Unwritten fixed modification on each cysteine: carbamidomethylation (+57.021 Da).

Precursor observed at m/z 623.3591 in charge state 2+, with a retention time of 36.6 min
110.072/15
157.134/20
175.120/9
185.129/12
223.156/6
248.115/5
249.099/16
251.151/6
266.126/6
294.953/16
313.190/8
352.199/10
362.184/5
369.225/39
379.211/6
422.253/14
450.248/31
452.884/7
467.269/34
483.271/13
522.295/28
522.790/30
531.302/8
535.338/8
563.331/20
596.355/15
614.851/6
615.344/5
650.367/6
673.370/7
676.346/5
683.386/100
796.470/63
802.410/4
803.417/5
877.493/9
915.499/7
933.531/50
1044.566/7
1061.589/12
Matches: {"AIQHISLNPPR": 0.99}
Mods: none | Elemental formula: C55H92N18O15 | Backbone bonds with an ion: 8 of 10 | Measured neutral mass: 1244.704 Da
Marked peaks: 110.07 is imm H; 157.13 is a2; 175.12 is y1; 185.13 is b2; 223.16 is int. HI-CO; 251.15 is int. HI; 266.13 is int. QH; 313.19 is b3; 352.20 is y3-NH3; 369.23 is y3; 379.21 is int. IQH; 422.25 is a4; 450.25 is b4; 467.27 is y8++; 483.27 is y4; 522.30 is y9-H2O++; 522.79 is y9-NH3++; 531.30 is y9++; 535.34 is a5; 563.33 is b5; 596.36 is y5; 614.85 is precursor-NH3++; 650.37 is b6; 683.39 is y6; 796.47 is y7; 877.49 is b8; 933.53 is y8; 1044.57 is y9-NH3; 1061.59 is y9

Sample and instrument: The sample is from Homo sapiens. Fragmentation was done with HCD.